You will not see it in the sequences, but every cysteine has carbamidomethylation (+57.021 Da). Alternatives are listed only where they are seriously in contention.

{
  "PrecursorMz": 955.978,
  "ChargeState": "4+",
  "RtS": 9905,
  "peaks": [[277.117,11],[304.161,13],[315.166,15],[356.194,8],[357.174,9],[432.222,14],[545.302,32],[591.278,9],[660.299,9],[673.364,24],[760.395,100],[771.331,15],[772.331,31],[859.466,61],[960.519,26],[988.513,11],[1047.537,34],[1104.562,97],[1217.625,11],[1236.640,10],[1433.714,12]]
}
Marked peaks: y2 +ER 304.161, y3 +Q 432.222, y4 +L 545.302, y5 +Q 673.364, y6 +S 760.395, y7 +V 859.466, y8 +T 960.519, y9 +S 1047.537, y10 +G 1104.562, y13 +DTL 1433.714, b3 +VSQ 315.166, b5 +FE 591.278, b6-H2O 660.299, int. FE 277.117, int. QLN 356.194, int. LEN 357.174
Best candidate: VSQFESSSLGQQLNLNLLENWDTLGSTVSQLQER
Probability: 0.90
Monoisotopic mass: 3819.8915 Da
Intensity explained: 86%
Cleavages seen: 12 of 33
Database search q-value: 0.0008
Measured neutral mass: 3819.883 Da
Residues whose order the peaks leave open: V1-Q3, F4-E5, S6-W21, D22-L24, E33-R34

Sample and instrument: Digestion of the proteins employed trypsin. For these measurements the instrument was Q Exactive Plus.